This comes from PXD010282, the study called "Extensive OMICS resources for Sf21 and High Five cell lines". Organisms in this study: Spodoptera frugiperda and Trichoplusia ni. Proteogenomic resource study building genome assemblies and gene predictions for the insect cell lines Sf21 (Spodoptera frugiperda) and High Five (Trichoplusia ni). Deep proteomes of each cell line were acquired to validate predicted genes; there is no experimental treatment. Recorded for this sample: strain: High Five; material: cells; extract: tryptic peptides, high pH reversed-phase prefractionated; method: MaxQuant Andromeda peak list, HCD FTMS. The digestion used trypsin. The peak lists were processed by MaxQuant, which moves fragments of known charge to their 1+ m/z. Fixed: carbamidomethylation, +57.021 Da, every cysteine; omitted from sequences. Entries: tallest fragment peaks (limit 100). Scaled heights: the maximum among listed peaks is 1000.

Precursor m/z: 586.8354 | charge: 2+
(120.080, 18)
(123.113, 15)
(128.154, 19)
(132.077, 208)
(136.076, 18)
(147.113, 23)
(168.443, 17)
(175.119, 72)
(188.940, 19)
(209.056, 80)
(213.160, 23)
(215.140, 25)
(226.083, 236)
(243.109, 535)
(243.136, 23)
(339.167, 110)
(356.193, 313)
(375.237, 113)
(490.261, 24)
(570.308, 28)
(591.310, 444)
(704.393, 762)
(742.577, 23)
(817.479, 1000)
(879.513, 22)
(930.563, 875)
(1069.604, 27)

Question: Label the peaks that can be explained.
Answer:
175.119,y1
215.140,internal IT
226.083,b2-NH3
243.109,b2
339.167,b3-NH3
356.193,b3
375.237,y3
490.261,y4
591.310,y5
704.393,y6
817.479,y7
930.563,y8

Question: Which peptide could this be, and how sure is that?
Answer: NQLLITDVTR (firm, 99%)

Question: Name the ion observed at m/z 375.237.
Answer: At m/z 375.237: y3, corresponding to the last 3 residues (VTR), charge 1+.

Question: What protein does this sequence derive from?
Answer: Hemolin (LOC113493366, A0A7E5VFP6, Trichoplusia ni), residues 171 to 180.

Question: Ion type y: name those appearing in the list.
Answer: y1, y3, y4, y5, y6, y7 and y8.

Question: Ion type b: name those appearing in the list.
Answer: b2 and b3.